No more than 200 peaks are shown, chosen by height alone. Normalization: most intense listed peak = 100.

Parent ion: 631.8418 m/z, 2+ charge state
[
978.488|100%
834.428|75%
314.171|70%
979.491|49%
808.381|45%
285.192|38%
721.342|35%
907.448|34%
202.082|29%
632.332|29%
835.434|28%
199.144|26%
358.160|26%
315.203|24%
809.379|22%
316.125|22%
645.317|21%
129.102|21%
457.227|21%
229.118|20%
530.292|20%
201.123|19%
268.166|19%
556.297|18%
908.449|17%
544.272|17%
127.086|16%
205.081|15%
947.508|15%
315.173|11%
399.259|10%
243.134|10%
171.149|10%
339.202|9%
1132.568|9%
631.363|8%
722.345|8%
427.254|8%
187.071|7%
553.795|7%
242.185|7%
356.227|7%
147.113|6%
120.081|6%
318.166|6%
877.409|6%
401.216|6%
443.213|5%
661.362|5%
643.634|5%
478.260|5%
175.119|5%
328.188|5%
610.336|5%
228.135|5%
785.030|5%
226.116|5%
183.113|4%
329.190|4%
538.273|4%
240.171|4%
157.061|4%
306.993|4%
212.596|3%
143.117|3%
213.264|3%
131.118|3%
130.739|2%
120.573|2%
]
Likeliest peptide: [Carbamyl]-IKAVYDTNPAK
Confidence in the match: very strong, 99%
Mods: carbamylation on the N-terminus | Chemical formula: C56H91N15O18 | Calculated mass: 1261.6667 Da | Mass error: +1.9 ppm | Backbone bonds with an ion: 9 of 10 | Protein match: Glycolipid transfer protein (GLTP, Q9NZD2) | Protein positions: 56-66 | Organism: Homo sapiens | Precursor neutral mass: 1261.669 Da | Order not fixed by the main ion series: P9-A10
Ion assignments:
| m/z | ion |
|---|---|
| 129.102 | a1+ |
| 147.113 | y1+ |
| 201.123 | y2-NH3+ |
| 268.166 | b2-NH3+ |
| 285.192 | b2+ |
| 315.203 | y3+ |
| 339.202 | b3-NH3+ |
| 356.227 | b3+ |
| 530.292 | y5+ |
| 553.795 | y10++ |
| 645.317 | y6+ |
| 808.381 | y7+ |
| 809.379 | y7+ 13C |
| 834.428 | b7+ |
| 835.434 | b7+ 13C |
| 907.448 | y8+ |
| 908.449 | y8+ 13C |
| 978.488 | y9+ |
| 979.491 | y9+ 13C |

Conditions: The origin of the sample is Homo sapiens. Digestion of the proteins employed trypsin. The spectra were recorded with HCD fragmentation.